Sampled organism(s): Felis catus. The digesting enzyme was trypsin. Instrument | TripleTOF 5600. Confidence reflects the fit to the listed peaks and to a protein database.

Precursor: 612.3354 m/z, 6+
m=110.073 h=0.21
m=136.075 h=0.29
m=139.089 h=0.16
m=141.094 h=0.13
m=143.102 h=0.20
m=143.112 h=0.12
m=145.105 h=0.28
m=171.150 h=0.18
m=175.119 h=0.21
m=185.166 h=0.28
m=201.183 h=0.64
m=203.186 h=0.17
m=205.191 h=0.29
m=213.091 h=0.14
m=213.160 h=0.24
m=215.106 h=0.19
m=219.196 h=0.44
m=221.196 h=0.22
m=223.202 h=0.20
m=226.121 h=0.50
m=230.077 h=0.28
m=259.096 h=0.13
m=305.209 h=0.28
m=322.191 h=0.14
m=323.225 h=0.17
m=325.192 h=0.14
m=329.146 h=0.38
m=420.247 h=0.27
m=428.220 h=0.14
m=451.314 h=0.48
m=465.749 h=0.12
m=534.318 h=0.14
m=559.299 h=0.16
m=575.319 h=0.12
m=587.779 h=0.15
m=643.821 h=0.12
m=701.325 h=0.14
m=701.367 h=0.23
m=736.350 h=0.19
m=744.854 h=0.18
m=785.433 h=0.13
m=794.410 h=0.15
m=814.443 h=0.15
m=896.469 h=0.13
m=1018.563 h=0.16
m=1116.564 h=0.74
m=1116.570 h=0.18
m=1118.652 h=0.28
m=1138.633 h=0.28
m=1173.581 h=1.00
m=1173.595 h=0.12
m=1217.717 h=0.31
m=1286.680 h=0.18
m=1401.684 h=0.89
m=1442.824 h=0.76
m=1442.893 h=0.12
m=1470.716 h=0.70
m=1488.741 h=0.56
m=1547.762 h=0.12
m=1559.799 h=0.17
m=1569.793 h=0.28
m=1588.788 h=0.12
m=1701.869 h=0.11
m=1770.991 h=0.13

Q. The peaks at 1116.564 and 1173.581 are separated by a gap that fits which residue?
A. The residue matching the gap of 57.017 is glycine (G), residue mass 57.021.

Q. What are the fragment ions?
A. 451.31 y1, 322.19 y5+++, 1118.65 y7, 1217.72 y8, 1442.82 y10, 1770.99 y13, 420.25 b1, 465.75 b5++, 1116.56 b7, 1173.58 b8, 1286.68 b9, 1401.68 b10, 1488.74 b11, 744.85 b11++, 794.41 b12++, 1470.72 b11-H2O, 736.35 b11-NH3++, 1569.79 b12-H2O, 185.17 internal-VI-CO, 213.16 internal-VI, 226.12 internal-PQ, 230.08 internal-DN, 329.15 internal-QEA

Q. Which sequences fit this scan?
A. (itraq8)-DRPQEADGIDSVIVVDNVPQVGPDRLEK(itraq8) (secure, 99%)

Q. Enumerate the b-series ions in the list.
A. b1, b5, b7, b8, b9, b10, b11 and b12.

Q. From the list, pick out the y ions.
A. y1, y5, y7, y8, y10 and y13.

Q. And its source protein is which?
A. Eukaryotic translation initiation factor 3 subunit B (EIF3B, A0ABI7W587), residues 170 to 197.